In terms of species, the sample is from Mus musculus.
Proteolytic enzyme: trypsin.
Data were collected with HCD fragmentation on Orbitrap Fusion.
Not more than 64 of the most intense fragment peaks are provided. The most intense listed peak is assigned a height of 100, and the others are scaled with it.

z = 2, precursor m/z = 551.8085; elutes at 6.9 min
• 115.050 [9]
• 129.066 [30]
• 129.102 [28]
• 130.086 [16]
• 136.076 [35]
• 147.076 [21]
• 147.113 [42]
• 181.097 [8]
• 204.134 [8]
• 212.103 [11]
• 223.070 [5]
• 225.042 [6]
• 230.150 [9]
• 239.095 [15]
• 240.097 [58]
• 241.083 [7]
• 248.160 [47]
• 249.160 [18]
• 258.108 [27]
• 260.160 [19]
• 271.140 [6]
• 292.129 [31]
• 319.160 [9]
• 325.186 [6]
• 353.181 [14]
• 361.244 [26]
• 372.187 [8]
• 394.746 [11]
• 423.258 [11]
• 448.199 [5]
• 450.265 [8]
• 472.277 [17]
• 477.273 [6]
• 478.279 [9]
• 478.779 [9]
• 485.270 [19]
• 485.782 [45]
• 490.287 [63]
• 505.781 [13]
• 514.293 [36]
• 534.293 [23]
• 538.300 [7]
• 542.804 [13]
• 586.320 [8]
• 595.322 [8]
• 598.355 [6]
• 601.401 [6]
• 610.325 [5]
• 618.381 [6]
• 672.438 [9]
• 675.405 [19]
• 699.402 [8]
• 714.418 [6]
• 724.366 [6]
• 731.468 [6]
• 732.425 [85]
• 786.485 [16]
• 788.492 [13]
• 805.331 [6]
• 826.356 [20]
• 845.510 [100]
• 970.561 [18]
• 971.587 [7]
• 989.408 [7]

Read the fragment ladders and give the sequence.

Since the precursor at m/z 551.8085 has charge 2+, its neutral mass is 1101.602 Da.

y ions: C-terminus first, starting mass water plus a proton (19.018):
y1 147.113: +128.095 = K
y2 248.160: +101.047 = T
y3 361.244: +113.084 = L/I
y4 490.287: +129.043 = E
y 732.425: +242.138 = perhaps E + L/I, or K + N (order unknown)
y 845.510: +113.085 = L/I
Delta mass, final y ion to intact peptide (MH+): 257.10 = perhaps A + W, or C(+57.02) + P, or E + Q (order unknown)

Together the steps give [gap 257.10]L[gap 242.138]ELTK, with each open stretch written as its mass. L stands for leucine or isoleucine, which have the same mass.

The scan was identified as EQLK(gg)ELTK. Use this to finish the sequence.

257.10 Da is EQ, whose residues add up to 257.101.
242.138 Da is K(gg), whose residues add up to 242.138.
Its calculated mass is 1101.603 Da, and the precursor gives 1101.602.

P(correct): 99%
Labelled peaks: y1-H2O+ (129.102), y1-NH3+ (130.086), y1+ (147.113), y2-H2O+ (230.150), b2-H2O+ (240.097), b2-NH3+ (241.083), y2+ (248.160), b2+ (258.108), b3-H2O+ (353.181), y3+ (361.244), int K(gg)E (372.187), y6++ (423.258), y4-H2O+ (472.277), y7-H2O++ (478.279), y7-NH3++ (478.779), int LK(gg)E (485.270), y4+ (490.287), p-H2O++ (542.804), int K(gg)ELT (586.320), b4-H2O+ (595.322), int LK(gg)EL (598.355), y5-H2O+ (714.418), b5-H2O+ (724.366), y5+ (732.425), y6+ (845.510)